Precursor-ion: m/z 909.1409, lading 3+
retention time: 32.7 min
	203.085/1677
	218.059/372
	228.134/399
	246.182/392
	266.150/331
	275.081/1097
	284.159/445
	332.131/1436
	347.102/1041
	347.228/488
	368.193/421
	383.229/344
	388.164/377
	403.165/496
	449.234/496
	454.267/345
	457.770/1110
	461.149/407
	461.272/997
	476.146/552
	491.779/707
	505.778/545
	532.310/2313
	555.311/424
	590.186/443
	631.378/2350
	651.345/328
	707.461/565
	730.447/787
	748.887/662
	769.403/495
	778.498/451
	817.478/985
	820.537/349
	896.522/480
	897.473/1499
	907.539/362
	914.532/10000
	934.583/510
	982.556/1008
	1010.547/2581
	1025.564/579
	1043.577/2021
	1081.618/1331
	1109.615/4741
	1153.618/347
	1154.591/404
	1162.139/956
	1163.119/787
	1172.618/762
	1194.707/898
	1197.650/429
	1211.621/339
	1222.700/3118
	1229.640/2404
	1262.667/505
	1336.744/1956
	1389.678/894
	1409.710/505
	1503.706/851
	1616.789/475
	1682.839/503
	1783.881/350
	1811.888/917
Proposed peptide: AMEAPLRQIVLNC(+57.02)GEEPSVVANTVK [99%]
Modified residues: carbamidomethylation on C13 | Formula: C116H197N33O38S2 | Matched intensity: 88% | Bonds covered: 20 of 24 | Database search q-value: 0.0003 | Precursor neutral mass: 2724.401 Da
Fragment matches: 203.09 -> b2, 218.06 -> int(C(+57.02)G), 228.13 -> int(LN), 246.18 -> y2, 266.15 -> int(PSV-H2O), 275.08 -> int(NC(+57.02)), 284.16 -> int(PSV), 332.13 -> b3, 347.10 -> int(C(+57.02)GE), 347.23 -> y3, 383.23 -> int(PSVV), 388.16 -> int(LNC(+57.02)), 403.17 -> b4, 449.23 -> b8^2, 454.27 -> int(PSVVA), 457.77 -> y9^2, 461.15 -> int(NC(+57.02)GE), 461.27 -> y4, 476.15 -> int(C(+57.02)GEE), 505.78 -> b9^2, 532.31 -> y5, 555.31 -> b10^2, 631.38 -> y6, 707.46 -> int(PLRQIV), 730.45 -> y7, 748.89 -> b13^2, 769.40 -> b7, 817.48 -> y8, 896.52 -> y9-H2O, 914.53 -> y9, 982.56 -> a9, 1010.55 -> b9, 1025.56 -> y10-H2O, 1043.58 -> y10, 1081.62 -> a10, 1109.62 -> b10, 1153.62 -> y21-NH3^2, 1172.62 -> y11, 1194.71 -> a11, 1197.65 -> y22^2, 1211.62 -> y12-H2O, 1222.70 -> b11, 1229.64 -> y12, 1336.74 -> b12, 1389.68 -> y13, 1503.71 -> y14, 1616.79 -> y15, 1682.84 -> b15, 1783.88 -> a16, 1811.89 -> b16

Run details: The digestion used trypsin. Run on Q Exactive, fragmented with HCD.